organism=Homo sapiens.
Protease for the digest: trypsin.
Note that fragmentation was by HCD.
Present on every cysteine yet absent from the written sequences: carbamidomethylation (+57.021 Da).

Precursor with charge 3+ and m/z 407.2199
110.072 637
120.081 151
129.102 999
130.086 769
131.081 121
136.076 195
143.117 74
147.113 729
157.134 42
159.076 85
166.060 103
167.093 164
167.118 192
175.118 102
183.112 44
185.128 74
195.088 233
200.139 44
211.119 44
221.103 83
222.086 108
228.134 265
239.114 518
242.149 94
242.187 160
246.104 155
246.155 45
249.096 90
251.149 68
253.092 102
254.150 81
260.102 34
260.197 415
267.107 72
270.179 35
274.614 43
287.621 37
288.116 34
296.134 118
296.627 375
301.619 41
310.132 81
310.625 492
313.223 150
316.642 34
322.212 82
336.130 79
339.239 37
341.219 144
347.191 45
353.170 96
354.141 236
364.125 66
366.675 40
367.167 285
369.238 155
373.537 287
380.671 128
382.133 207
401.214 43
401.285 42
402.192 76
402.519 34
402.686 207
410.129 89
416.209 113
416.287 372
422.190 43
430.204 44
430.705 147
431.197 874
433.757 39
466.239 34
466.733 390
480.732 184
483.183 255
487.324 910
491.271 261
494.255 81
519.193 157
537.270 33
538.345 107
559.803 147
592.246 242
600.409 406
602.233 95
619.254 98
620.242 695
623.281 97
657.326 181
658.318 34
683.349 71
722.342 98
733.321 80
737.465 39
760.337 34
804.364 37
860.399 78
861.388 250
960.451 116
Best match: THN[+0.9840]EHLAGVLK
Estimated confidence: very high, 99%
Modified residues: deamidation on N3
Theoretical neutral mass: 1218.6357 Da
Cleavages seen: 10 of 10
From protein: Transcription initiation factor IIE subunit beta (GTF2E2, P29084)
Taxon: Homo sapiens
Precursor neutral mass: 1218.638 Da
Order not fixed by the main ion series: none
Peaks accounted for: {"imm(H)": 110.072, "y1-H2O": 129.102, "y1-NH3": 130.086, "y1": 147.113, "int(LA-CO)": 157.134, "int(LA)": 185.128, "a2": 211.119, "b2-H2O": 221.103, "int(AGV)": 228.134, "b2": 239.114, "int(LAG)": 242.149, "y2-H2O": 242.187, "int(EH-H2O)": 249.096, "int(HL)": 251.149, "int(HN[+0.9840])": 253.092, "y2": 260.197, "int(EH)": 267.107, "int(GVL)": 270.179, "b5-H2O 2+": 301.619, "b5 2+": 310.625, "b3-H2O": 336.130, "int(LAGV)": 341.219, "b3": 354.141, "int(HN[+0.9840]E-H2O)": 364.125, "b6 2+": 367.167, "y7 2+": 369.238, "y10 3+": 373.537, "int(HN[+0.9840]E)": 382.133, "precursor-H2O 3+": 401.214, "b7 2+": 402.686, "y4": 416.287, "b8-H2O 2+": 422.190, "b8 2+": 431.197, "y8 2+": 433.757, "b9 2+": 480.732, "b4": 483.183, "y5": 487.324, "y9 2+": 491.271, "int(HN[+0.9840]EH)": 519.193, "b10 2+": 537.270, "y10 2+": 559.803, "a5": 592.246, "y6": 600.409, "b5-H2O": 602.233, "b5": 620.242, "b6": 733.321, "y7": 737.465, "b7": 804.364, "b8": 861.388, "b9": 960.451}